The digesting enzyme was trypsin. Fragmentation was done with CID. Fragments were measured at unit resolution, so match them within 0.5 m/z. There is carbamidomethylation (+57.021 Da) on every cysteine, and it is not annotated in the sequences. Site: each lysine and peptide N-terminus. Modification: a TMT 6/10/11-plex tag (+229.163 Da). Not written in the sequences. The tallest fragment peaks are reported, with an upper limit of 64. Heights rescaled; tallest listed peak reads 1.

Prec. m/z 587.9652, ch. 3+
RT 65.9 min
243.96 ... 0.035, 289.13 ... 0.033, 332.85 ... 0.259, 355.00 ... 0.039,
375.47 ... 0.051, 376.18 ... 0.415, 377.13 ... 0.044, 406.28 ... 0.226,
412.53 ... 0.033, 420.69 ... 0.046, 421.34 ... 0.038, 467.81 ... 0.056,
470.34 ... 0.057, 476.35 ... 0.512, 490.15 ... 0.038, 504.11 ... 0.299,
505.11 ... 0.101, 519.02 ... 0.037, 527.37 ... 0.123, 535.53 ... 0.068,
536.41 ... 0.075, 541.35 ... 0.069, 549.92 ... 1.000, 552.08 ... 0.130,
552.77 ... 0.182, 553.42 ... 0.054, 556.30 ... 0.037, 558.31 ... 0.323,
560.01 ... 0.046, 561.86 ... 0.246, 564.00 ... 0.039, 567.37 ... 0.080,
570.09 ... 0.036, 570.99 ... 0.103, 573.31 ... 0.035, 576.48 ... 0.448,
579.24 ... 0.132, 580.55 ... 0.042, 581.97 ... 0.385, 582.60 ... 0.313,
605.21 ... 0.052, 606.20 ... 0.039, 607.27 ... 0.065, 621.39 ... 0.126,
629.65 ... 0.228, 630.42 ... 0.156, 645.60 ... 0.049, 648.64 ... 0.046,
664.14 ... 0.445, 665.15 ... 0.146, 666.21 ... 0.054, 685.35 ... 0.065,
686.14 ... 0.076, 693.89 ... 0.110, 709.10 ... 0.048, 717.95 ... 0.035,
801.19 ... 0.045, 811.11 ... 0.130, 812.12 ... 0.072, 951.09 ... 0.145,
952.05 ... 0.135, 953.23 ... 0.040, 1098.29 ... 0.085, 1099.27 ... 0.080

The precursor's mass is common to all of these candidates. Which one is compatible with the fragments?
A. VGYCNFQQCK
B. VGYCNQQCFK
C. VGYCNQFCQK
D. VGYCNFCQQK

C = VGYCNQFCQK.

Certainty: 0.99
Ions assigned: b7++ (549.92), b6++ (476.35), y3+ (664.14), y1+ (376.18), prec-H2O+++ (581.97), y2+ (504.11), y3++ (332.85), b8++ (629.65), y4++ (406.28), y3+ iso1 (665.15), b6+ (951.09), y4+ (811.11), y6++ (527.37), b9++ (693.89), y2+ iso1 (505.11), b7+ (1098.29), y4+ iso1 (812.12), y7++ (607.27), y5++ (470.34), b4+ (709.10), y1+ iso1 (377.13)